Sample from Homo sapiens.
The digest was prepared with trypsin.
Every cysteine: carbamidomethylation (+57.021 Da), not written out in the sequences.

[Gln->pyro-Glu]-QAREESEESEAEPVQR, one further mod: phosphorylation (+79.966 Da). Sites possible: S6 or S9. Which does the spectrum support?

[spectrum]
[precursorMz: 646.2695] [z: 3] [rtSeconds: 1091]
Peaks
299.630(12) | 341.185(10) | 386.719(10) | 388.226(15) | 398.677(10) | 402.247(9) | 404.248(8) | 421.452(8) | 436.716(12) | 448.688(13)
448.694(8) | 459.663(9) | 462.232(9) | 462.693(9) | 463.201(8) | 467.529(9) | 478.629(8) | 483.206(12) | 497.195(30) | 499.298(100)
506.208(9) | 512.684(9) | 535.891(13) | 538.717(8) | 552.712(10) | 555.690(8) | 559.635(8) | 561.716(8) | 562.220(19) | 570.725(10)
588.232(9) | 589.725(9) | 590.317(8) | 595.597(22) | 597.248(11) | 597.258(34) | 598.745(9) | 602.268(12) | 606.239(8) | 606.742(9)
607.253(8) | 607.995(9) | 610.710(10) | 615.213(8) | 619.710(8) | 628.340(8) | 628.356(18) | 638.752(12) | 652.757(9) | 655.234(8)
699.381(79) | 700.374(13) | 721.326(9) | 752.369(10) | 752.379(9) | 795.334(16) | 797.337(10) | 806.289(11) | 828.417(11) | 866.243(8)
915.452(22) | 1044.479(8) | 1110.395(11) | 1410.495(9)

It is on S6, making the peptide [Gln->pyro-Glu]-QAREES[Phospho]EESEAEPVQR. The evidence from y8 at 915.452 and y9 at 1044.479 fits S6 and not S9.

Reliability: 0.99
Ions assigned: 402.247 y3; 499.298 y4; 628.340 y5; 699.381 y6; 828.417 y7; 915.452 y8; 1044.479 y9; 597.258 b5; 619.710 b10(2+); 655.234 b11(2+); 341.185 y6-H2O(2+); 795.334 b7-H3PO4; 462.693 b8-H3PO4(2+); 506.208 b9-H3PO4(2+); 570.725 b10-H3PO4(2+); 610.710 b10-H2O(2+); 606.239 b11-H3PO4(2+); 606.742 b11-H3PO4(2+) M+1